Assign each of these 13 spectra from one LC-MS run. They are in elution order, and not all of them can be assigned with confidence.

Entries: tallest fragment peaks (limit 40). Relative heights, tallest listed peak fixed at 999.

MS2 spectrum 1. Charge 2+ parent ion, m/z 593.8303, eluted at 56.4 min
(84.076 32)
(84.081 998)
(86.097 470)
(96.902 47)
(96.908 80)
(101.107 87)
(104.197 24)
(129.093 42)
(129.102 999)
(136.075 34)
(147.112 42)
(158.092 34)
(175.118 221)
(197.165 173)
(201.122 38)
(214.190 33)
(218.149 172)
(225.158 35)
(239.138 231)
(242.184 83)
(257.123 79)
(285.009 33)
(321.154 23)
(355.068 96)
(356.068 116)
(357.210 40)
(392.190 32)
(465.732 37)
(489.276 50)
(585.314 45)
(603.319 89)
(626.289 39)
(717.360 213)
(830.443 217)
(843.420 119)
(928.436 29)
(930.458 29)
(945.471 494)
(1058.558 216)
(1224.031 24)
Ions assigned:
84.081 → K-NH3 immonium
945.471 → y8
86.097 → L/I immonium
175.118 → y1
830.443 → y7
1058.558 → y9
717.360 → y6
603.319 → y5
101.107 → a1
242.184 → b2
489.276 → y4
585.314 → precursor-NH3 2+
357.210 → b3
225.158 → b2-NH3
158.092 → y1-NH3
214.190 → a2
928.436 → y8-NH3
Leading candidate: KIDINNTNVR
Confidence: 85%
Could also be: KIDLNNTNVR 15%
Mass alone cannot separate the I and L versions.
Monoisotopic mass: 1185.6466 Da
Precursor neutral mass: 1185.646 Da

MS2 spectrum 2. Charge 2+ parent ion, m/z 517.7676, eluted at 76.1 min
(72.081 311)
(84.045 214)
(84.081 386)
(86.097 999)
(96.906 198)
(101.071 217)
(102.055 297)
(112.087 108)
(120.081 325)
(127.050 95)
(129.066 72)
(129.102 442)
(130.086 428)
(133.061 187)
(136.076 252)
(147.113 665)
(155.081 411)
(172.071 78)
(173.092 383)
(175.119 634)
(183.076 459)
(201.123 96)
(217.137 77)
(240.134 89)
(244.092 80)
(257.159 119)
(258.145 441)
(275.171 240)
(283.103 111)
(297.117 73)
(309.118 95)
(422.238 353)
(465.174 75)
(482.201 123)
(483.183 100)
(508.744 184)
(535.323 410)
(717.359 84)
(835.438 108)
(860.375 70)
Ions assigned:
86.097 → L/I immonium
147.113 → y1
183.076 → b2-H2O
129.102 → y1-H2O
258.145 → y2-NH3
130.086 → y1-NH3
535.323 → y4
84.081 → K-NH3 immonium
173.092 → a2
422.238 → y3
120.081 → F immonium
102.055 → a1
275.171 → y2
101.071 → Q immonium
84.045 → E-H2O immonium
482.201 → b5-H2O
257.159 → y2-H2O
483.183 → b5-NH3
172.071 → internal GN
129.066 → internal AG
Leading candidate: EAGNQLFQK
Confidence: 75%
Could also be: QAGDQLFQK 15%
Different peptides fit this precursor.
Precursor neutral mass: 1033.521 Da

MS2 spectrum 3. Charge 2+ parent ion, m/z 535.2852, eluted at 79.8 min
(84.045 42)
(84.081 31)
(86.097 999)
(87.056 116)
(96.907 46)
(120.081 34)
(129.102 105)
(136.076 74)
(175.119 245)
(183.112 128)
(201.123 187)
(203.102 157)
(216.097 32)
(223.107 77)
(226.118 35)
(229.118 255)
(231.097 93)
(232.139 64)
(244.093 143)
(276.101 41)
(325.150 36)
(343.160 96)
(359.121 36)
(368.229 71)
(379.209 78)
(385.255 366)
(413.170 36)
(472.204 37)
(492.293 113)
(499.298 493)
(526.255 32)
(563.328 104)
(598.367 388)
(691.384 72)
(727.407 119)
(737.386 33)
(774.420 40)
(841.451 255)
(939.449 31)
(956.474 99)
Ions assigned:
86.097 → L/I immonium
229.118 → b2
841.451 → y7
175.119 → y1
201.123 → a2
244.093 → internal QD
727.407 → y6
87.056 → N immonium
956.474 → y8
343.160 → b3
84.045 → Q-NH3 immonium
325.150 → b3-H2O
226.118 → internal PQ
216.097 → internal QD-CO
939.449 → y8-NH3
Leading candidate: LDNVPQDIR
Confidence: 70%
Could also be: none found
Precursor neutral mass: 1068.556 Da

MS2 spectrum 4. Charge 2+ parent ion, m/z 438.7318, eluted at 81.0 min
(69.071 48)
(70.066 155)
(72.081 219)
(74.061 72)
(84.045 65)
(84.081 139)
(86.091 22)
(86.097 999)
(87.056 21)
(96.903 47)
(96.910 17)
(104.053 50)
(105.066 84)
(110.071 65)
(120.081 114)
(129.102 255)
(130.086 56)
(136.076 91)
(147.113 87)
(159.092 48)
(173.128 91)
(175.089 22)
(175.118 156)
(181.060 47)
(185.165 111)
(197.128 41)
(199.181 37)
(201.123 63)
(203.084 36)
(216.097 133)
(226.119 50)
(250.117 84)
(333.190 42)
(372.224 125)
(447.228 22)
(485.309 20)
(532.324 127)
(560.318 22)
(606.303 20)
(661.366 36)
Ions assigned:
86.097 → L/I immonium
175.118 → y1
216.097 → b2
532.324 → y4
74.061 → a1
84.045 → E-H2O immonium
104.053 → M immonium
661.366 → y5
87.056 → N immonium
Leading candidate: TNEMLLR
Confidence: 25%
Could also be: SQGTGIWK 10%
Different peptides fit this precursor.
Precursor neutral mass: 875.449 Da

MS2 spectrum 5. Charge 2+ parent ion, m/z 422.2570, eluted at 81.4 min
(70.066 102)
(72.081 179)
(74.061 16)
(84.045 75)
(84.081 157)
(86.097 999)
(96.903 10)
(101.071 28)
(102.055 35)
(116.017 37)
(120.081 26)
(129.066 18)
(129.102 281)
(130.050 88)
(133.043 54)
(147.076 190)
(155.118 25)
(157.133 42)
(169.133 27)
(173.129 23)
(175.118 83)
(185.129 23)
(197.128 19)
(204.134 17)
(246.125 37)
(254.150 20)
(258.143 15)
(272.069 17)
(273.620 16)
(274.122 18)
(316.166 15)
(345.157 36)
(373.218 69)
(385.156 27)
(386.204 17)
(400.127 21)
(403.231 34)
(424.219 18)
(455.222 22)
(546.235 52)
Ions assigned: none
Leading candidate: not identified
Precursor neutral mass: 842.499 Da

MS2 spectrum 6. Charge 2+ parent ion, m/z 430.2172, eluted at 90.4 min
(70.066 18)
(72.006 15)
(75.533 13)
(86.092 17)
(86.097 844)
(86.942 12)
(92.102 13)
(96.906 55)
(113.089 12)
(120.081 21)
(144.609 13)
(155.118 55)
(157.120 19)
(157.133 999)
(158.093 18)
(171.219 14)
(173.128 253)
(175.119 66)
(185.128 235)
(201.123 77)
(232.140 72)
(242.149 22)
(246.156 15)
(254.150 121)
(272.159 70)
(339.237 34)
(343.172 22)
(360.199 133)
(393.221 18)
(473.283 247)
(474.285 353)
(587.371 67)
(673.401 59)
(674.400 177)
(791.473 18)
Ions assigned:
157.133 → a2
86.097 → L/I immonium
185.128 → b2
360.199 → y3
175.119 → y1
343.172 → y3-NH3
242.149 → b3
158.093 → y1-NH3
246.156 → y2
Leading candidate: ALGEENAR
Confidence: 45%
Could also be: none found
Precursor neutral mass: 858.420 Da

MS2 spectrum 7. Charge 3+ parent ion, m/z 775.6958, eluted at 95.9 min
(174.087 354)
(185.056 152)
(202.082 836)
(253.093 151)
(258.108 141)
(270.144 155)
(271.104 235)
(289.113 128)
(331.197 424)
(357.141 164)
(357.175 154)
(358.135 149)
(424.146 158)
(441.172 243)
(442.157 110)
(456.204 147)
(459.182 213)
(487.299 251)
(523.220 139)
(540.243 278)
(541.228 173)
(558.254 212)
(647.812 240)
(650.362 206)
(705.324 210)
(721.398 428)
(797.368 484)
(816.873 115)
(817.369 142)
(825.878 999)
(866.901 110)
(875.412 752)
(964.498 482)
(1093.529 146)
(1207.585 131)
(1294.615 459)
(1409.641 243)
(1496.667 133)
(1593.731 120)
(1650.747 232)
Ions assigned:
875.412 → y14 2+
797.368 → y13 2+
558.254 → b6-H2O
357.175 → b4-H2O
258.108 → b3-H2O
1593.731 → y13
866.901 → y14-NH3 2+
Leading candidate: STSVNSRYEAGAMRFC[+57.0215]DVFK
Confidence: 50%
Could also be: none found
Precursor neutral mass: 2324.066 Da

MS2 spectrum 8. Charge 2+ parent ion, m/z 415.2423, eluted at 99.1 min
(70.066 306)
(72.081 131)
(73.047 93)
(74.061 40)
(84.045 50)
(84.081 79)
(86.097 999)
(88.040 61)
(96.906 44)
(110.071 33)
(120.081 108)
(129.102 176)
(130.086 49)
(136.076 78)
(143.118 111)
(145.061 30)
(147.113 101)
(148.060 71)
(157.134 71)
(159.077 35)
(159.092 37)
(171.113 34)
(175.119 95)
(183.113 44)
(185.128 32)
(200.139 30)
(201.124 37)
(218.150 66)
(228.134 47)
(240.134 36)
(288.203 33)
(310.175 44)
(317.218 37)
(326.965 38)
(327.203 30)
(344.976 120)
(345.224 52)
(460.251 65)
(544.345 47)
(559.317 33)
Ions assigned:
86.097 → L/I immonium
129.102 → y1-H2O
72.081 → V immonium
143.118 → internal GL-CO
147.113 → y1
84.081 → K-NH3 immonium
218.150 → y2
88.040 → a1
130.086 → y1-NH3
228.134 → internal LN
544.345 → y5
201.124 → y2-NH3
317.218 → y3
171.113 → internal GL
327.203 → internal NLV
145.061 → a2
200.139 → y2-H2O
Leading candidate: DGLNLVAK
Confidence: 80%
Could also be: none found
Precursor neutral mass: 828.470 Da

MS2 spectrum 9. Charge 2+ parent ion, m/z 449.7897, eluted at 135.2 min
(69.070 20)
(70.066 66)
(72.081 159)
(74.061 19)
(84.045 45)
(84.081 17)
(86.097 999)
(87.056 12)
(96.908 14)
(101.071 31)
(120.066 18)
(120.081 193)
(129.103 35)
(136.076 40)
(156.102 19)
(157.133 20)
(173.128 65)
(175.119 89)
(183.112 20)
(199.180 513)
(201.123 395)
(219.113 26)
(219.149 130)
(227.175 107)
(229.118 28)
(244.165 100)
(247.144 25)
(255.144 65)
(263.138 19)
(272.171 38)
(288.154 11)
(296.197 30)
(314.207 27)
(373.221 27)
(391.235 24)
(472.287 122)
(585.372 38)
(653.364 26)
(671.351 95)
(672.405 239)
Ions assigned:
86.097 → L/I immonium
199.180 → a2
201.123 → internal IS
672.405 → y6
472.287 → y4
227.175 → b2
175.119 → y1
70.066 → P immonium
173.128 → internal IS-CO
255.144 → y2-NH3
585.372 → y5
272.171 → y2
296.197 → b3-H2O
314.207 → b3
183.112 → internal IS-H2O
288.154 → internal SIS
Leading candidate: LISISLPR
Confidence: 85%
Could also be: LISLSLPR 15%
Mass alone cannot separate the I and L versions.
Monoisotopic mass: 897.5648 Da
Precursor neutral mass: 897.565 Da

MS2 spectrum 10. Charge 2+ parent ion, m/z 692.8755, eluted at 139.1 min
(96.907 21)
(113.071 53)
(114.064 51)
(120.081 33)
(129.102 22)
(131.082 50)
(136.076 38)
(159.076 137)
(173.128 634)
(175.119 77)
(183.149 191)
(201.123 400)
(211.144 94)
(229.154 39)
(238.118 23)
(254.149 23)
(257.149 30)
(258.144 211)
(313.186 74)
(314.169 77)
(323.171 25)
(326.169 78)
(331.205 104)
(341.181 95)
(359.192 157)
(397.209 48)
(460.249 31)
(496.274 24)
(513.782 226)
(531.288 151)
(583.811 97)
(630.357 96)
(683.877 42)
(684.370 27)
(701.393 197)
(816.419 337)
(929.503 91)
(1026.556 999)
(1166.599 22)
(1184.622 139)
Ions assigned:
1026.556 → y10
173.128 → a2
201.123 → b2
816.419 → y8
513.782 → y10 2+
258.144 → b3
701.393 → y7
183.149 → internal PI-CO
359.192 → b4
1184.622 → y12
159.076 → internal GT
583.811 → y12-H2O 2+
341.181 → b4-H2O
211.144 → internal PI
929.503 → y9
326.169 → internal PID
175.119 → y1
131.082 → internal GT-CO
Leading candidate: SLGTPIDGVAEGIR
Confidence: 80%
Could also be: SLGTPIEAVGEGVR 5%
Different peptides fit this precursor.
Precursor neutral mass: 1383.736 Da

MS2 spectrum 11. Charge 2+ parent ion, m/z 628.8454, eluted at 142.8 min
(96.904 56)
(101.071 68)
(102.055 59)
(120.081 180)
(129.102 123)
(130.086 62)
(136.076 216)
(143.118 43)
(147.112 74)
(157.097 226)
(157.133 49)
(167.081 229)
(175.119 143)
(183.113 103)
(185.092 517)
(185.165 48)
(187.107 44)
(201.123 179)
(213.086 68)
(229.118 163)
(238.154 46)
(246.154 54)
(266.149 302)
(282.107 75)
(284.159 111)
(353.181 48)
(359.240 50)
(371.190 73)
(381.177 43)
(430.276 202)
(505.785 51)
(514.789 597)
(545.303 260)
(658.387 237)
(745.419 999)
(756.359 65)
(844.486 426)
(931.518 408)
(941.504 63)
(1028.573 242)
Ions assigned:
745.419 → y7
514.789 → y10 2+
185.092 → internal PS
844.486 → y8
931.518 → y9
266.149 → internal PSV-H2O
545.303 → y5
1028.573 → y10
658.387 → y6
167.081 → internal PS-H2O
157.097 → internal PS-CO
430.276 → y4
201.123 → a2
229.118 → b2
175.119 → y1
284.159 → internal PSV
371.190 → internal PSVS
213.086 → internal DP
246.154 → y2
505.785 → y10-H2O 2+
359.240 → y3
187.107 → internal SV
Leading candidate: LDPSVSLDAIAR
Confidence: 99%
Could also be: none found
Monoisotopic mass: 1255.6772 Da
Precursor neutral mass: 1255.676 Da

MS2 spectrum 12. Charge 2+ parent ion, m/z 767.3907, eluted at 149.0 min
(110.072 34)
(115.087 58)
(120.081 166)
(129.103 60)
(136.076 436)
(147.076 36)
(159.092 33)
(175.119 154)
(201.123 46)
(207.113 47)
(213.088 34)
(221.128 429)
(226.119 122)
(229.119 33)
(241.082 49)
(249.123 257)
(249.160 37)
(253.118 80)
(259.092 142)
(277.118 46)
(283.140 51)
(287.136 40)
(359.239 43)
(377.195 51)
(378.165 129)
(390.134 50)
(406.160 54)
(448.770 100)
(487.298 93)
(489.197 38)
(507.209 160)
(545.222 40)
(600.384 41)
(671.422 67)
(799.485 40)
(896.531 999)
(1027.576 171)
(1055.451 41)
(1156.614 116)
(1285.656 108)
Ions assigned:
896.531 → y8
221.128 → a2
249.123 → b2
1027.576 → y9
120.081 → F immonium
507.209 → b4
175.119 → y1
259.092 → internal EE
378.165 → b3
226.119 → internal PQ
1156.614 → y10
1285.656 → y11
448.770 → y8 2+
487.298 → y4
671.422 → y6
406.160 → internal FEE
390.134 → internal EEM
241.082 → internal EE-H2O
277.118 → internal FE
359.239 → y3
600.384 → y5
799.485 → y7
489.197 → b4-H2O
Leading candidate: TFEEMPQAIQALR
Confidence: 99%
Could also be: none found
Monoisotopic mass: 1532.7657 Da
Precursor neutral mass: 1532.767 Da

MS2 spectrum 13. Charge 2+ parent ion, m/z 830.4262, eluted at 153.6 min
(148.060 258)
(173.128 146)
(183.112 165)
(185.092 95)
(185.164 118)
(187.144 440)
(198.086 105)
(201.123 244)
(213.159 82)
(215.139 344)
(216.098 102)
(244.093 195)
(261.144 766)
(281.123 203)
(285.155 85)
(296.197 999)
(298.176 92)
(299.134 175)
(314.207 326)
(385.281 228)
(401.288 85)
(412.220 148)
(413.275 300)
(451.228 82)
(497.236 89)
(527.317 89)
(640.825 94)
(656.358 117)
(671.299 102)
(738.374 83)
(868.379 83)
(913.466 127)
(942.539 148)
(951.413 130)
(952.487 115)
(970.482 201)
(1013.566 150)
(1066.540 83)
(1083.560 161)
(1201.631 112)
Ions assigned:
187.144 → a2
215.139 → b2
1013.566 → y10
942.539 → y9
1201.631 → y12
401.288 → y3
Leading candidate: TLDEGMAGDNVGVLLR
Confidence: 70%
Could also be: TLDQGMAGDNVGVLLR selected as M+1 20%
Different peptides fit this precursor.
Precursor neutral mass: 1658.838 Da

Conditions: The protein sample was treated with trypsin for digestion. The fragmentation method was HCD, and the measurements were made on Q Exactive.